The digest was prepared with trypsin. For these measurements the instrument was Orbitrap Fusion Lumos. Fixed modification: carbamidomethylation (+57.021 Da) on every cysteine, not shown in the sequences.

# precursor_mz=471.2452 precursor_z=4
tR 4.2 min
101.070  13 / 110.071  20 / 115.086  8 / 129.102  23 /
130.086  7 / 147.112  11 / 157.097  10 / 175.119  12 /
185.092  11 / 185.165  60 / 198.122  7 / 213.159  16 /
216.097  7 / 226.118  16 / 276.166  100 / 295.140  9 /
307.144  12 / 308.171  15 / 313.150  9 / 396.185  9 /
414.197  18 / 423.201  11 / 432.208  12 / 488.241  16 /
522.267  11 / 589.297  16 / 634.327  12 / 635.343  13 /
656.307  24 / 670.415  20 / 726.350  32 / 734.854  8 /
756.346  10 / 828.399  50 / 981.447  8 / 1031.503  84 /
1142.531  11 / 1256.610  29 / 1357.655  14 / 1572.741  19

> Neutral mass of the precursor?
1880.952 Da = 4 × (m/z − 1.00728).

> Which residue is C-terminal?
R, that is, arginine.

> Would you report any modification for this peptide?
Modifications to report: none.

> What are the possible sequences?
VLPSQTPQPAHHTPDTR, confident, 99%

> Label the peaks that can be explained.
- 101.070: imm Q
- 110.071: imm H
- 157.097: int(PS-CO)
- 175.119: y1
- 185.092: int(PS)
- 185.165: a2
- 198.122: int(PQ-CO)
- 213.159: b2
- 216.097: int(SQ)
- 226.118: int(PQ)
- 276.166: y2
- 295.140: int(PSQ-H2O)
- 313.150: int(PSQ)
- 414.197: int(PSQT)
- 423.201: y7-H2O^2+
- 432.208: y7^2+
- 488.241: y4
- 589.297: y5
- 726.350: y6
- 734.854: y13-NH3^2+
- 1031.503: y9
- 1142.531: y10-NH3
- 1256.610: y11
- 1357.655: y12
- 1572.741: y14

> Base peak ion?
mz=276.166; ion=y2; description=the last 2 residues (TR), charge 1+